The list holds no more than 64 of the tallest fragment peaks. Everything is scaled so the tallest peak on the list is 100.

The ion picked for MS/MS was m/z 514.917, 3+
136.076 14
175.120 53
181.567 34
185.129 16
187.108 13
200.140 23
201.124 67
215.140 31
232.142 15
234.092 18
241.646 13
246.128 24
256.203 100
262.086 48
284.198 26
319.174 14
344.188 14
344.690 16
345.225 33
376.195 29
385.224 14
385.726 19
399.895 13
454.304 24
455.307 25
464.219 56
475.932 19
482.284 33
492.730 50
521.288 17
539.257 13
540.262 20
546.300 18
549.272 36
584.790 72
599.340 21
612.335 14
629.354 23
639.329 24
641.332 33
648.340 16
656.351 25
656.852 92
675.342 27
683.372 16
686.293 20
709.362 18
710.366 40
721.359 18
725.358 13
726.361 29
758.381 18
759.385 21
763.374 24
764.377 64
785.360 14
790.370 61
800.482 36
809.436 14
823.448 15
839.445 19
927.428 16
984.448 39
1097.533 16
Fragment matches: y1 175.120; y2 232.142; y3 319.174; y5 546.300; y6 675.342; y7 790.370; y8 927.428; y8++ 464.219; y9 984.448; y9++ 492.730; y10 1097.533; y10++ 549.272; y11++ 584.790; y12++ 641.332; b2 262.086; y10-H2O++ 540.262; a2 234.092
Best hit: TC(cam)IALGHDENISGR
Posterior probability: 99%
Modifications: carbamidomethylation on C2
Chemical formula: C62H103N21O23S
Calculated mass: 1541.7256 Da
Bond coverage: 11 of 13

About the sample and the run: Source species: Saccharomyces cerevisiae. Conditions of this sample: material: cells; medium: medium lacking leucine and uracil. The digest was prepared with trypsin. The peptide ions were fragmented by HCD; the mass spectrometer was Orbitrap Eclipse.